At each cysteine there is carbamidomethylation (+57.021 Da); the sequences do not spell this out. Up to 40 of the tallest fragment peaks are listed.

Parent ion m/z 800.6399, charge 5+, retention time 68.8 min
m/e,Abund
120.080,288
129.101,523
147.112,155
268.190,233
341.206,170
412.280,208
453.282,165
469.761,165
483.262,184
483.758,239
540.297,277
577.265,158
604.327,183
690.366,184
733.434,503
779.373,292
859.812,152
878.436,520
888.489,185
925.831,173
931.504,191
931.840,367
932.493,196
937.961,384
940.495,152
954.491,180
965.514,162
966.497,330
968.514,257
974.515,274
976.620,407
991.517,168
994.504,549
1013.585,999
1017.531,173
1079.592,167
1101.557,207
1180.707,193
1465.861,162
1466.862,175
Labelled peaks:
147.112  y1
690.366  y6
1013.585  y9
1465.861  y13
733.434  y13(2+)
888.489  y23(3+)
931.504  y24(3+)
966.497  b8
483.758  b8(2+)
1079.592  b9
540.297  b9(2+)
604.327  b10(2+)
129.101  y1-H2O
453.282  PLNK internal
120.080  imm. F
931.840  y24(3+) isotope
1466.862  y13 isotope
Ranking:
* KIPHDLN[Deamidated]FLQESYEVEHVIQIPLNKPLLTEELAK | possible, 45%
* something unlisted | possible, 55%
Neutral mass: 3998.163 Da

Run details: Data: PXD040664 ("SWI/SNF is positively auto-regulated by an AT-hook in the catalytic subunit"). Species of origin: Saccharomyces cerevisiae. The sample: material: purified SWI/SNF complex bound to nucleosomes; treatment: BS3 crosslinking; dose: 115 uM BS3; time: 2 h crosslinking. Cleaved with trypsin. Instrument and fragmentation method: LTQ Orbitrap Elite, HCD.